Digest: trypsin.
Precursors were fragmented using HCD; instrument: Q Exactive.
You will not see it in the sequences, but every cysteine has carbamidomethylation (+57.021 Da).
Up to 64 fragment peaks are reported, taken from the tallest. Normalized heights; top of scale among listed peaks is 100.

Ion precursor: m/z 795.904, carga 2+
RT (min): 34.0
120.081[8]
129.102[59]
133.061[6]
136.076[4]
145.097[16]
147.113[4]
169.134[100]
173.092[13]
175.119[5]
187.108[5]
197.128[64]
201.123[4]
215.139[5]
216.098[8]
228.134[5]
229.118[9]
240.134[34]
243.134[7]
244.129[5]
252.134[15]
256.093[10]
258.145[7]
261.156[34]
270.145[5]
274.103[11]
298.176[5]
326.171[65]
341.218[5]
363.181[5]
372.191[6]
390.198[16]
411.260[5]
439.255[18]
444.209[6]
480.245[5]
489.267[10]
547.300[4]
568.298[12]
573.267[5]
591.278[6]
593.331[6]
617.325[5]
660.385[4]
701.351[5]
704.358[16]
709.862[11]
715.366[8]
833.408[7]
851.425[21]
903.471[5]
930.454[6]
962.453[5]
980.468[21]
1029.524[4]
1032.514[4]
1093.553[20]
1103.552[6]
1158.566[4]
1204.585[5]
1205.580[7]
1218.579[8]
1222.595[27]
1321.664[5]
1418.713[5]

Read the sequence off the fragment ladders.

Precursor (2+) at m/z 795.904: neutral mass 1589.793 Da.

y series (read from the C-terminus; start 19.018, water plus a proton):
y1 133.061: +114.043 = N
y2 261.156: +128.095 = K
y3 390.198: +129.042 = E
y4 489.267: +99.069 = V
y5 617.325: +128.058 = Q
y6 704.358: +87.033 = S
y7 851.425: +147.067 = F
y8 980.468: +129.043 = E
y9 1093.553: +113.085 = L/I
y10 1222.595: +129.042 = E
y11 1321.664: +99.069 = V
y12 1418.713: +97.049 = P
What is left from the last y ion to MH+: 172.09 = a gap, perhaps A + T

b ions, from the N-terminus, starting at a proton (1.007):
b2 173.092: +172.085 = a gap, perhaps A + T
b3 270.145: +97.053 = P

The steps fix <172.085>PVELEFSQVEKN, where a mass stands for residues that they leave open. Mass does not tell L from I, so L stands for either.

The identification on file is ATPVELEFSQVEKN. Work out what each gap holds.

AT accounts for the 172.085 gap (calc. 172.085).
The peptide's calculated mass is 1589.794 Da.

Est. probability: 99%
Assigned peaks:
m/z 120.081: F immonium
m/z 133.061: y(1)
m/z 145.097: a(2)
m/z 173.092: b(2)
m/z 244.129: y(2)-NH3
m/z 252.134: b(3)-H2O
m/z 261.156: y(2)
m/z 270.145: b(3)
m/z 298.176: int(TPV)
m/z 326.171: int(PVE)
m/z 372.191: y(3)-H2O
m/z 390.198: y(3)
m/z 439.255: int(PVEL)
m/z 444.209: int(SQVE)
m/z 480.245: b(5)-H2O
m/z 489.267: y(4)
m/z 568.298: int(PVELE)
m/z 593.331: b(6)-H2O
m/z 617.325: y(5)
m/z 701.351: y(12)-NH3++
m/z 704.358: y(6)
m/z 709.862: y(12)++
m/z 715.366: int(PVELEF)
m/z 833.408: y(7)-H2O
m/z 851.425: y(7)
m/z 962.453: y(8)-H2O
m/z 980.468: y(8)
m/z 1093.553: y(9)
m/z 1204.585: y(10)-H2O
m/z 1205.580: y(10)-H2O iso1
m/z 1222.595: y(10)
m/z 1321.664: y(11)
m/z 1418.713: y(12)
Likely interfering peptide: ASDVDAENELALGMR, 2+, precursor 795.88. Ions: y(1) 175.119, b(3) 274.103, y(3) 363.181, y(5) 547.300, y(6) 660.385, y(8) 903.471, y(9) 1032.514, y(10) 1103.552, y(11) 1218.579